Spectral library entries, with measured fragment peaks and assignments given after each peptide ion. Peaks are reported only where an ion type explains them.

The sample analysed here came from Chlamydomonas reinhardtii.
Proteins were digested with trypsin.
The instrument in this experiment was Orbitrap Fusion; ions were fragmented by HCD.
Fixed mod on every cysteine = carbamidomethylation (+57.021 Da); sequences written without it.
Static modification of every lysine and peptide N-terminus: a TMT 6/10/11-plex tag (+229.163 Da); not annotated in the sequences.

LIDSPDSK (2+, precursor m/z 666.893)
230.170 -- 47 whole tag
315.259 -- 16 a1
343.254 -- 42 b1
376.275 -- 10 y1
428.344 -- 5 a2
456.339 -- 23 b2
463.309 -- 70 y2
571.366 -- 100 b3
578.336 -- 4 y3
630.403 -- 4 a4
657.888 -- 15 precursor-H2O++
658.396 -- 33 b4
675.388 -- 35 y4
744.408 -- 3 y5-H2O
762.421 -- 88 y5
870.479 -- 48 b6
877.448 -- 38 y6
957.505 -- 4 b7
972.527 -- 2 y7-H2O
990.531 -- 41 y7
Confidence in the match: 0.99

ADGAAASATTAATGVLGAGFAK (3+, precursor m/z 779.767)
120.081 -- 9 immonium F
155.081 -- 4 int. AT-H2O
173.092 -- 6 int. AT
230.171 -- 31 whole tag
376.276 -- 54 y1
416.235 -- 4 b2
447.314 -- 58 y2
544.295 -- 10 b4
594.382 -- 30 y3
615.330 -- 23 b5
651.405 -- 100 y4
686.369 -- 32 b6
722.444 -- 45 y5
755.389 -- 12 b7-H2O
773.396 -- 27 b7
826.434 -- 8 b8-H2O
844.436 -- 32 b8
892.548 -- 65 y7
927.476 -- 13 b9-H2O
945.487 -- 25 b9
991.618 -- 11 y8
1028.532 -- 13 b10-H2O
1046.530 -- 16 b10
1048.635 -- 24 y9
1099.560 -- 9 b11-H2O
1117.572 -- 18 b11
1149.683 -- 11 y10
1188.600 -- 14 b12
1220.720 -- 6 y11
1346.673 -- 6 b14
Confidence in the match: 0.99

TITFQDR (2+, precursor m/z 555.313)
112.087 -- 9 immonium R-NH3
120.081 -- 19 immonium F
158.092 -- 14 y1-NH3
175.119 -- 100 y1
230.171 -- 66 whole tag
273.120 -- 13 y2-NH3
290.146 -- 6 y2
303.224 -- 7 a1
331.218 -- 24 b1
401.179 -- 6 y3-NH3
416.308 -- 6 a2
444.302 -- 28 b2
527.340 -- 11 b3-H2O
545.351 -- 51 b3
565.276 -- 8 y4
664.420 -- 11 a4
666.318 -- 19 y5
674.406 -- 12 b4-H2O
692.421 -- 31 b4
779.406 -- 34 y6
792.480 -- 8 a5
820.478 -- 25 b5
917.488 -- 6 b6-H2O
935.502 -- 86 b6
Confidence in the match: 0.99